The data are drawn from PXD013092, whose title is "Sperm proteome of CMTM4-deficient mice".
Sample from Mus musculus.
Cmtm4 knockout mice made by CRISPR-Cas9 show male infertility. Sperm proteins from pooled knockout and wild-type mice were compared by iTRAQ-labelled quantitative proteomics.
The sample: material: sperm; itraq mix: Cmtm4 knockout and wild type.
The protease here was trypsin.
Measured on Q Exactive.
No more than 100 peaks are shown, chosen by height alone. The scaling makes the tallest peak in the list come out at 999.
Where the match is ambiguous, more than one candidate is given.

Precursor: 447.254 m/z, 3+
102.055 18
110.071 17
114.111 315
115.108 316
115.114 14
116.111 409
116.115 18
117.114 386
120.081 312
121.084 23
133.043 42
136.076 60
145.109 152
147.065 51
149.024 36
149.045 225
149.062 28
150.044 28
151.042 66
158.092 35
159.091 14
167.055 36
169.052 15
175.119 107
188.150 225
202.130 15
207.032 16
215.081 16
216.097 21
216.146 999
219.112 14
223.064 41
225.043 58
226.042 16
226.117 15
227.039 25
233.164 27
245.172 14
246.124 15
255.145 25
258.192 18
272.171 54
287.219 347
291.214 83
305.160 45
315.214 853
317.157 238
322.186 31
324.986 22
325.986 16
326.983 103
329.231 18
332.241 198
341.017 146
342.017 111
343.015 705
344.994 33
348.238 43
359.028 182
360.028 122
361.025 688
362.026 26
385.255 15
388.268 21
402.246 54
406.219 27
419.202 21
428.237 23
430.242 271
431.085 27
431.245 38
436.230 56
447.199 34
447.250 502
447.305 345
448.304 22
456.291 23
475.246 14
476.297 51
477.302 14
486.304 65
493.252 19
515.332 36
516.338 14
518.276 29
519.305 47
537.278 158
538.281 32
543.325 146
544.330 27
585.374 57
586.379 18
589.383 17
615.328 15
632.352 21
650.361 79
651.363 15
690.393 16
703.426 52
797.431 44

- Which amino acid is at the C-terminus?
  Arginine [R].

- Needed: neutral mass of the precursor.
  1338.740 Da, found by subtracting 1.00728 from the m/z and multiplying the difference by 3.

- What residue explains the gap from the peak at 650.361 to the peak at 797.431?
  The step is 147.070; phenylalanine (F) has residue mass 147.068 and matches it.

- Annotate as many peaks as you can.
  - y1, 175.12
- y2, 322.19
- y3, 436.23
- y4, 537.28
- y5, 650.36
- y6, 797.43
- b1, 202.13
- b2, 317.16
- b3, 430.24
- b4, 543.33
- b5, 690.39
- y1-NH3, 158.09
- y2-NH3, 305.16
- y3-NH3, 419.20
- y5-H2O, 632.35
- a3, 402.25
- a4, 515.33
- imm F, 120.08
- intact tag, 145.11
- reporter ion, 114.11
- reporter ion, 115.11
- reporter ion, 115.11
- reporter ion, 116.11
- reporter ion, 116.12
- reporter ion, 117.11
- imm F iso1, 121.08
- b3 iso1, 431.25
- a4 iso1, 516.34
- y4 iso1, 538.28
- b4 iso1, 544.33
- y5 iso1, 651.36

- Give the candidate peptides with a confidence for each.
  [iTRAQ4plex]-GDLLFLTNFR
Probability: 0.99

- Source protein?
  Signal peptidase complex catalytic subunit SEC11C (Sec11c, Q9D8V7), residues 76 to 85.

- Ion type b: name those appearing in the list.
  b1, b2, b3, b4 and b5.